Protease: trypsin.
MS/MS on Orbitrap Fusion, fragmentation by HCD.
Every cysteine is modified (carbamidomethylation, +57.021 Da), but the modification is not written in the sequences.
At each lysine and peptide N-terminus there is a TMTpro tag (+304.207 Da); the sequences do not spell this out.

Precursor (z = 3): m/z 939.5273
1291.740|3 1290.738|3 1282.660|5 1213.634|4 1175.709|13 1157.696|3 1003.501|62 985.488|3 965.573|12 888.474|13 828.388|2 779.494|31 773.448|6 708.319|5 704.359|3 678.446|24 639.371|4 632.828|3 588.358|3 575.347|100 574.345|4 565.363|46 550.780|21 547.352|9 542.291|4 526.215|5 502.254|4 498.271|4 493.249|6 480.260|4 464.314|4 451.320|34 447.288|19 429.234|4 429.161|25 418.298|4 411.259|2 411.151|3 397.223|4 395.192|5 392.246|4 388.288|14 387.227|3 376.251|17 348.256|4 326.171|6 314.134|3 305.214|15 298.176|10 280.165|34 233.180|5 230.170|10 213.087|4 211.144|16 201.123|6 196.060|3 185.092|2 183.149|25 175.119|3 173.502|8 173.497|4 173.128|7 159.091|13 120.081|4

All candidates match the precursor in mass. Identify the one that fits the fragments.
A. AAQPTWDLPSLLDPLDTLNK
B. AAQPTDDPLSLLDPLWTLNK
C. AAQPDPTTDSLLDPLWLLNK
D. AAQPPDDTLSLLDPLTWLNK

Answer: B
Count of matched b and y ions: 8 for A, 15 for B, 6 for C and 11 for D.

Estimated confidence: 0.99
Matched peaks: 159.091 W immonium; 173.128 int. LS-CO; 183.149 int. PL-CO; 185.092 int. DP-CO; 201.123 int. LS; 211.144 int. PL; 213.087 int. DP; 280.165 int. PLS-H2O; 298.176 int. PLS; 305.214 intact tag; 314.134 int. PTD; 326.171 int. DPL; 348.256 a1; 376.251 b1; 397.223 int. PLW; 411.259 int. PLSL; 429.161 int. PTDD; 429.234 int. SLLD; 447.288 b2; 451.320 y1; 498.271 int. PLWT; 526.215 int. PTDDP; 547.352 a3; 565.363 y2; 575.347 b3; 588.358 y7 2+; 639.371 int. PLSLLD; 678.446 y3; 773.448 b5; 779.494 y4; 888.474 b6; 965.573 y5; 985.488 b7-H2O; 1003.501 b7; 1157.696 y7-H2O; 1175.709 y7; 1213.634 b9; 1282.660 b10-H2O; 1290.738 y8; 1291.740 y8 iso1